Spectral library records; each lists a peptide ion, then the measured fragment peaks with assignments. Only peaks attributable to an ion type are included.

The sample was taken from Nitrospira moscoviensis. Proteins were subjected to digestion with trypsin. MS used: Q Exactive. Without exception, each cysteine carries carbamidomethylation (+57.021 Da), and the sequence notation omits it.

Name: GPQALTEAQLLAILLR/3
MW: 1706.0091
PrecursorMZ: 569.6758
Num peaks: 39
127.086 8 a2
155.080 6 b2
157.132 13 internal AL-28
158.092 7 y1-17
172.107 5 internal QA-28
175.118 43 y1
185.127 13 internal AL
187.143 16 internal LT-28
197.127 8 internal LT-18
199.180 12 internal LL-28
200.102 6 internal QA
203.101 4 internal TE-28
215.138 8 internal LT
226.117 12 internal PQ
227.174 9 internal LL
231.096 8 internal TE
271.175 9 y2-17
283.139 11 b3
288.202 16 y2
297.153 4 internal PQA
298.213 10 internal LLA
302.133 5 internal TEA
337.150 4 b4-17
354.174 7 b4
384.261 9 y3-17
401.284 25 y3
411.292 4 internal LLAI
439.267 8 a5
450.233 5 b5-17
467.259 20 b5
514.369 41 y4
585.406 100 y5
679.337 7 b7-18
697.352 11 b7
698.490 54 y6
768.385 8 b8
811.576 25 y7
896.444 13 b9
1009.519 4 b10
ID confidence: 0.99